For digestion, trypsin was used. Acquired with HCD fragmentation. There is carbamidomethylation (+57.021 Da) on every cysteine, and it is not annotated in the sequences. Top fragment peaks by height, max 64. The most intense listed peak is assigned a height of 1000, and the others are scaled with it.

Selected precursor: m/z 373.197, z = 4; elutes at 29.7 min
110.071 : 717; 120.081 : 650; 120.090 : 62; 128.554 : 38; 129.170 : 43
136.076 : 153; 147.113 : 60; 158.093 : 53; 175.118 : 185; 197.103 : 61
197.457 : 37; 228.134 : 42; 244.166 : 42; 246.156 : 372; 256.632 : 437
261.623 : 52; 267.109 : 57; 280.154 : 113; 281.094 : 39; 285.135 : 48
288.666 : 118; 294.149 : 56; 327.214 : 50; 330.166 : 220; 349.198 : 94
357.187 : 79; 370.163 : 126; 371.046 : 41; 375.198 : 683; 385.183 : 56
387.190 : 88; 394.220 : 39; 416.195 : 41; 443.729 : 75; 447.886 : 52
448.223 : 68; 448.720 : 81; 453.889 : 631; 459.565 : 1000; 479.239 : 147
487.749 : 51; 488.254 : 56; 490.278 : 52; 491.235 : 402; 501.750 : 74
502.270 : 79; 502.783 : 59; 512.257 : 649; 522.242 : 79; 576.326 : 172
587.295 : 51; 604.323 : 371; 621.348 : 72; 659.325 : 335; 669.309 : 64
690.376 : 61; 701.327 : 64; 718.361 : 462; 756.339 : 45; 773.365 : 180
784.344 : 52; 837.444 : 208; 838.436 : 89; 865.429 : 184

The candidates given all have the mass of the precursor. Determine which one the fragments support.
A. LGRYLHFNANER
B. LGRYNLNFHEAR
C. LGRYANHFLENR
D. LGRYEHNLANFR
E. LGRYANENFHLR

The answer is B, LGRYNLNFHEAR.

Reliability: 0.99
Annotated peaks: y11^3 459.565 | imm. H 110.071 | y3 375.198 | imm. F 120.081 | y4 512.257 | y4^2 256.632 | internal GRYN 491.235 | y2 246.156 | b5 604.323 | y5 659.325 | y5^2 330.166 | y1 175.118 | y6 773.365 | a5 576.326 | imm. Y 136.076 | y6^2 387.190 | y3-18 357.187 | y7^2 443.729 | internal HE 267.109 | b5-17^2 294.149 | y1-17 158.093 | b4 490.278 | b5-17 587.295 | b3 327.214 | internal FH 285.135 | y6-17 756.339 | internal NL 228.134